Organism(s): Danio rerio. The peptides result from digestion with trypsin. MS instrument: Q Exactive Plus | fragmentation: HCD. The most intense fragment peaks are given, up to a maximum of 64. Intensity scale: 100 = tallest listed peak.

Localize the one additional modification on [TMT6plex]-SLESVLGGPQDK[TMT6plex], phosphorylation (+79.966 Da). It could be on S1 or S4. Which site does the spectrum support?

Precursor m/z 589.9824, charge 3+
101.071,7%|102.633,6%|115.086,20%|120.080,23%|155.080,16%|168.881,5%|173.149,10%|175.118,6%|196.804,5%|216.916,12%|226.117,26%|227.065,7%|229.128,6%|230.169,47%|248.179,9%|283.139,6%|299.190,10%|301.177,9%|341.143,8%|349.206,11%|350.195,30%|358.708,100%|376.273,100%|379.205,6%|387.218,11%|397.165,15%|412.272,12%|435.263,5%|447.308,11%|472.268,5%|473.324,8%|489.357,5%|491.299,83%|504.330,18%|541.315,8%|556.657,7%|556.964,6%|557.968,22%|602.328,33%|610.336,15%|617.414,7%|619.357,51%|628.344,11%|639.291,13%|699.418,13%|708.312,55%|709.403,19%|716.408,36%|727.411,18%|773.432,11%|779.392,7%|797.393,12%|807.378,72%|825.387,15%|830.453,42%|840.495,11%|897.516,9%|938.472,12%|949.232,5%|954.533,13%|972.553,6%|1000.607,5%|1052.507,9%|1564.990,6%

The modified residue is S1: [TMT6plex]-S[Phospho]LESVLGGPQDK[TMT6plex]. The evidence from b1 at 397.165 and b3 at 639.291 fits S1 and not S4.

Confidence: secure
Marked peaks: y1 at 376.273; y4++ at 358.708; y2 at 491.299; b5-H2O at 807.378; b4-H2O at 708.312; y3 at 619.357; tag ion at 230.169; y6 at 830.453; y4 at 716.408; y3-NH3 at 602.328; y4-NH3++ at 350.195; internal PQ at 226.117; b5-H3PO4 at 727.411; internal GP at 155.080; b1 at 397.165; b5 at 825.387; b8-H3PO4 at 954.533; b3 at 639.291; b6 at 938.472; a5 at 797.393; b2-H3PO4 at 412.272; y5 at 773.432; b4-H3PO4 at 628.344; y5++ at 387.218; b6-H3PO4 at 840.495; b7-H3PO4 at 897.516; y3-H2O++ at 301.177; b8 at 1052.507; b3-H3PO4 at 541.315; internal PQD at 341.143; imm. Q at 101.071; internal GPQ at 283.139; y7++ at 472.268